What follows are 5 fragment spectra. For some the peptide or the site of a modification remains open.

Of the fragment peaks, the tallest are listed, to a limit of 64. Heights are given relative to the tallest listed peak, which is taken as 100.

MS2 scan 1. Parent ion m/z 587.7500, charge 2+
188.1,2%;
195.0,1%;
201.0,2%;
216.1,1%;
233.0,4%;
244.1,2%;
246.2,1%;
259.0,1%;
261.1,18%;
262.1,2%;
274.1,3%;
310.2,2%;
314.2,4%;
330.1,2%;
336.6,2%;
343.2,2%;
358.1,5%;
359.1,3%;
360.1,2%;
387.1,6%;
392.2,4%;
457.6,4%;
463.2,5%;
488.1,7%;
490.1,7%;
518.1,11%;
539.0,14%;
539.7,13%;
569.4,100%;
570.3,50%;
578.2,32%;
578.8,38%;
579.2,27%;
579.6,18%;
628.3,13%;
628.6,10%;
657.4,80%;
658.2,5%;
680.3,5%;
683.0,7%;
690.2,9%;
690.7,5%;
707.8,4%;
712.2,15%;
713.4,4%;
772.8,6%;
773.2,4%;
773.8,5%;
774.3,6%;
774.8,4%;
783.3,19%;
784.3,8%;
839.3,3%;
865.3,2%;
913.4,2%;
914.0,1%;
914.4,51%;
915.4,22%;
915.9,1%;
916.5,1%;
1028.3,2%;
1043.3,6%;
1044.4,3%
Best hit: MEMACDALYK (confidence 0.90)
Protein: Pyruvate dehydrogenase E1 component subunit alpha, mitochondrial (PDA1, P16387)
Protein positions: 94-103
Fragment ions:
188.1,2% "unassigned";
195.0,1% "unassigned";
201.0,2% "unassigned";
216.1,1% "unassigned";
233.0,4% "a2";
244.1,2% "unassigned";
246.2,1% "unassigned";
259.0,1% "unassigned";
261.1,18% "b2";
262.1,2% "unassigned";
274.1,3% "unassigned";
310.2,2% "y2";
314.2,4% "unassigned";
330.1,2% "unassigned";
336.6,2% "unassigned";
343.2,2% "unassigned";
358.1,5% "unassigned";
359.1,3% "unassigned";
360.1,2% "unassigned";
387.1,6% "unassigned";
392.2,4% "unassigned";
457.6,4% "y8^2+";
463.2,5% "b4";
488.1,7% "unassigned";
490.1,7% "unassigned";
518.1,11% "unassigned";
539.0,14% "unassigned";
539.7,13% "unassigned";
569.4,100% "unassigned";
570.3,50% "unassigned";
578.2,32% "unassigned";
578.8,38% "precursor-H2O^2+";
579.2,27% "unassigned";
579.6,18% "unassigned";
628.3,13% "unassigned";
628.6,10% "unassigned";
657.4,80% "unassigned";
658.2,5% "unassigned";
680.3,5% "unassigned";
683.0,7% "unassigned";
690.2,9% "unassigned";
690.7,5% "unassigned";
707.8,4% "unassigned";
712.2,15% "y6";
713.4,4% "y6 iso1";
772.8,6% "unassigned";
773.2,4% "unassigned";
773.8,5% "unassigned";
774.3,6% "unassigned";
774.8,4% "unassigned";
783.3,19% "y7";
784.3,8% "y7 iso1";
839.3,3% "unassigned";
865.3,2% "b8";
913.4,2% "unassigned";
914.0,1% "unassigned";
914.4,51% "y8";
915.4,22% "y8 iso1";
915.9,1% "unassigned";
916.5,1% "unassigned";
1028.3,2% "b9";
1043.3,6% "y9";
1044.4,3% "y9 iso1"

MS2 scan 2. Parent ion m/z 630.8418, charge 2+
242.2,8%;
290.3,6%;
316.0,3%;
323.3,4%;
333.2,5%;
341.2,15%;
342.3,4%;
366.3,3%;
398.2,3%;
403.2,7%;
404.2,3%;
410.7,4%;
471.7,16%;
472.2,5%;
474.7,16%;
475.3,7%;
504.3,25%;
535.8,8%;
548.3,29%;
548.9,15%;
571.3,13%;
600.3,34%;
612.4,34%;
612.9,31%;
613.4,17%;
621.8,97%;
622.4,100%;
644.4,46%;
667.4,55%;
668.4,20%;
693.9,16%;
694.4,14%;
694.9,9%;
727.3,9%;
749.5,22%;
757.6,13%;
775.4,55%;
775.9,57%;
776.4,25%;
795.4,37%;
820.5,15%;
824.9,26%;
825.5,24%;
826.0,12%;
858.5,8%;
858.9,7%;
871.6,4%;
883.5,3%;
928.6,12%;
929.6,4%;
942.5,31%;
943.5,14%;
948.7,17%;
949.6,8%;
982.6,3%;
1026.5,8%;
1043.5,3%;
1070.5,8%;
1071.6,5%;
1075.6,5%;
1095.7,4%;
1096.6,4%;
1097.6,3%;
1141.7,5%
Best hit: QGFGNLPICIAK (confidence 0.90)
Fragment ions:
242.2,8% "unassigned";
290.3,6% "unassigned";
316.0,3% "b3-NH3";
323.3,4% "unassigned";
333.2,5% "b3";
341.2,15% "unassigned";
342.3,4% "unassigned";
366.3,3% "unassigned";
398.2,3% "unassigned";
403.2,7% "unassigned";
404.2,3% "unassigned";
410.7,4% "unassigned";
471.7,16% "unassigned";
472.2,5% "unassigned";
474.7,16% "unassigned";
475.3,7% "unassigned";
504.3,25% "b5";
535.8,8% "unassigned";
548.3,29% "unassigned";
548.9,15% "unassigned";
571.3,13% "unassigned";
600.3,34% "b6-NH3";
612.4,34% "unassigned";
612.9,31% "unassigned";
613.4,17% "unassigned";
621.8,97% "precursor-H2O^2+";
622.4,100% "unassigned";
644.4,46% "y6";
667.4,55% "unassigned";
668.4,20% "unassigned";
693.9,16% "unassigned";
694.4,14% "unassigned";
694.9,9% "unassigned";
727.3,9% "unassigned";
749.5,22% "unassigned";
757.6,13% "y7";
775.4,55% "unassigned";
775.9,57% "unassigned";
776.4,25% "unassigned";
795.4,37% "unassigned";
820.5,15% "unassigned";
824.9,26% "unassigned";
825.5,24% "unassigned";
826.0,12% "unassigned";
858.5,8% "unassigned";
858.9,7% "unassigned";
871.6,4% "y8";
883.5,3% "unassigned";
928.6,12% "y9";
929.6,4% "y9 iso1";
942.5,31% "unassigned";
943.5,14% "unassigned";
948.7,17% "unassigned";
949.6,8% "unassigned";
982.6,3% "unassigned";
1026.5,8% "b10-NH3";
1043.5,3% "b10";
1070.5,8% "unassigned";
1071.6,5% "unassigned";
1075.6,5% "y10";
1095.7,4% "unassigned";
1096.6,4% "unassigned";
1097.6,3% "unassigned";
1141.7,5% "unassigned"

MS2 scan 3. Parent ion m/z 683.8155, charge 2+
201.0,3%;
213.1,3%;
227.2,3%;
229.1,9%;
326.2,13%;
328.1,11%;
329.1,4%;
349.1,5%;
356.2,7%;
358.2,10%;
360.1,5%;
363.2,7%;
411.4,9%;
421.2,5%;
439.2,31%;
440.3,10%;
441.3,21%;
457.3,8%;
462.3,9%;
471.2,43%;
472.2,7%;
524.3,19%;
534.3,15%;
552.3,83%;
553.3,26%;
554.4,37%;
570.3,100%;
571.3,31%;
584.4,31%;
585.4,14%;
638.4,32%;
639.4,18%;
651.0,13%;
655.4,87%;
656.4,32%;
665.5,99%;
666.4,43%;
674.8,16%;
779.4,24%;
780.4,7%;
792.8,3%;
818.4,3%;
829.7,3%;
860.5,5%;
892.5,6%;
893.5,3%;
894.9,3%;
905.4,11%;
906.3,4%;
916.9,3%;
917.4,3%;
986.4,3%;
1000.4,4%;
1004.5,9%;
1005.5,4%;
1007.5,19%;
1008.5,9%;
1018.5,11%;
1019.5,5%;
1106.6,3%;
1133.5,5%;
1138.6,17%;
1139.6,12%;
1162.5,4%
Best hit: DLMDLCDVVESK (confidence 0.90)
Protein: DNA-directed RNA polymerases I and III subunit RPAC2 (RPC19, P28000)
Protein positions: 123-134
Fragment ions:
201.0,3% "a2";
213.1,3% "unassigned";
227.2,3% "unassigned";
229.1,9% "b2";
326.2,13% "unassigned";
328.1,11% "unassigned";
329.1,4% "unassigned";
349.1,5% "unassigned";
356.2,7% "unassigned";
358.2,10% "unassigned";
360.1,5% "b3";
363.2,7% "y3";
411.4,9% "unassigned";
421.2,5% "unassigned";
439.2,31% "unassigned";
440.3,10% "unassigned";
441.3,21% "unassigned";
457.3,8% "b4-H2O";
462.3,9% "y4";
471.2,43% "unassigned";
472.2,7% "unassigned";
524.3,19% "unassigned";
534.3,15% "unassigned";
552.3,83% "unassigned";
553.3,26% "unassigned";
554.4,37% "unassigned";
570.3,100% "b5-H2O or y10^2+";
571.3,31% "unassigned";
584.4,31% "unassigned";
585.4,14% "unassigned";
638.4,32% "unassigned";
639.4,18% "unassigned";
651.0,13% "unassigned";
655.4,87% "unassigned";
656.4,32% "unassigned";
665.5,99% "unassigned";
666.4,43% "unassigned";
674.8,16% "precursor-H2O^2+";
779.4,24% "y7";
780.4,7% "y7 iso1";
792.8,3% "unassigned";
818.4,3% "unassigned";
829.7,3% "unassigned";
860.5,5% "unassigned";
892.5,6% "y8";
893.5,3% "y8 iso1";
894.9,3% "unassigned";
905.4,11% "b8";
906.3,4% "b8 iso1";
916.9,3% "unassigned";
917.4,3% "unassigned";
986.4,3% "b9-H2O";
1000.4,4% "unassigned";
1004.5,9% "b9";
1005.5,4% "b9 iso1";
1007.5,19% "y9";
1008.5,9% "y9 iso1";
1018.5,11% "unassigned";
1019.5,5% "unassigned";
1106.6,3% "unassigned";
1133.5,5% "b10";
1138.6,17% "y10";
1139.6,12% "y10 iso1";
1162.5,4% "unassigned"

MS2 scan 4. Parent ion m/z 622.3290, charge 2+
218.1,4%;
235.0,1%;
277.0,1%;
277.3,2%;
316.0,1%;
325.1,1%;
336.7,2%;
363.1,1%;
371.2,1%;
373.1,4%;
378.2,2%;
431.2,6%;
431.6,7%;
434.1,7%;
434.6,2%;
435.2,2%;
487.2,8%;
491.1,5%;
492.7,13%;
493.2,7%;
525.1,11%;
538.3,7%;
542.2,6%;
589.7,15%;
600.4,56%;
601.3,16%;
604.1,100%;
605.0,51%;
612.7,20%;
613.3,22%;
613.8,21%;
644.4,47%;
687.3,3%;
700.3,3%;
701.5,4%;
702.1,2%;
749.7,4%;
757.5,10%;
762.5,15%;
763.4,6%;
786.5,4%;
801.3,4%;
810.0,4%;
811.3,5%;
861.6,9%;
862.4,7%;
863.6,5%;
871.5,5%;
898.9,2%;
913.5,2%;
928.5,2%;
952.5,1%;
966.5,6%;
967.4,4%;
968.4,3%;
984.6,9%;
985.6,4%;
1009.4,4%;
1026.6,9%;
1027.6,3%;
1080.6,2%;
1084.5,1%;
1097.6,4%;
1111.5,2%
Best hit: [-17.0265]-QGFGNLPICIAK (confidence 0.90)
Fragment ions:
218.1,4% "y2";
235.0,1% "unassigned";
277.0,1% "unassigned";
277.3,2% "unassigned";
316.0,1% "unassigned";
325.1,1% "unassigned";
336.7,2% "unassigned";
363.1,1% "unassigned";
371.2,1% "unassigned";
373.1,4% "b4";
378.2,2% "unassigned";
431.2,6% "unassigned";
431.6,7% "unassigned";
434.1,7% "y4";
434.6,2% "unassigned";
435.2,2% "unassigned";
487.2,8% "b5";
491.1,5% "unassigned";
492.7,13% "unassigned";
493.2,7% "unassigned";
525.1,11% "unassigned";
538.3,7% "y10^2+";
542.2,6% "unassigned";
589.7,15% "unassigned";
600.4,56% "b6";
601.3,16% "b6 iso1";
604.1,100% "unassigned";
605.0,51% "unassigned";
612.7,20% "unassigned";
613.3,22% "precursor-H2O^2+";
613.8,21% "unassigned";
644.4,47% "y6";
687.3,3% "unassigned";
700.3,3% "unassigned";
701.5,4% "unassigned";
702.1,2% "unassigned";
749.7,4% "unassigned";
757.5,10% "y7";
762.5,15% "unassigned";
763.4,6% "unassigned";
786.5,4% "unassigned";
801.3,4% "unassigned";
810.0,4% "unassigned";
811.3,5% "unassigned";
861.6,9% "unassigned";
862.4,7% "unassigned";
863.6,5% "unassigned";
871.5,5% "y8";
898.9,2% "unassigned";
913.5,2% "unassigned";
928.5,2% "unassigned";
952.5,1% "unassigned";
966.5,6% "unassigned";
967.4,4% "unassigned";
968.4,3% "unassigned";
984.6,9% "unassigned";
985.6,4% "unassigned";
1009.4,4% "b10-NH3";
1026.6,9% "b10";
1027.6,3% "b10 iso1";
1080.6,2% "unassigned";
1084.5,1% "unassigned";
1097.6,4% "b11";
1111.5,2% "unassigned"

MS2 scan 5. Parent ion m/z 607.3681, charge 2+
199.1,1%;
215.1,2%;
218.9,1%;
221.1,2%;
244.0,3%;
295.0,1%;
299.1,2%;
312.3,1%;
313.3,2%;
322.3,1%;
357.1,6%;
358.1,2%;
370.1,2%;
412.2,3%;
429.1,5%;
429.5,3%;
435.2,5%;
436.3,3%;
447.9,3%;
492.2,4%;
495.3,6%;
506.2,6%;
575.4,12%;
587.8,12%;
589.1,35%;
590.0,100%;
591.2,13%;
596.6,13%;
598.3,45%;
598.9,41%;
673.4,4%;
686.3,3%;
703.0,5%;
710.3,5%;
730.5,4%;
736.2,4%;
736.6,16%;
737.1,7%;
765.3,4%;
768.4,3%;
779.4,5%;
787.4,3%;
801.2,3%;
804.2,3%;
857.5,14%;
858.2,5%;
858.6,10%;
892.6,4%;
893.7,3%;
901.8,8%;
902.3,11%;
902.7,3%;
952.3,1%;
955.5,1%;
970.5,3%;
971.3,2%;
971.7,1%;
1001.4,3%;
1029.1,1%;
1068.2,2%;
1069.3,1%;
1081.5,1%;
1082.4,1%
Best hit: unknown

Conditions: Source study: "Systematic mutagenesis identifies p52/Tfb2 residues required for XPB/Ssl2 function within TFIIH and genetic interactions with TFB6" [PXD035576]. The sample is from Saccharomyces cerevisiae. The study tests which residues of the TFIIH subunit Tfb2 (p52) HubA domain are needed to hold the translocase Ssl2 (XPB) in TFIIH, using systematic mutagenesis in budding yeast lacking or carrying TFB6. Protein digestion was performed with trypsin. The instrument used was Orbitrap Eclipse. The fragment scans are low resolution (about ±0.5 m/z).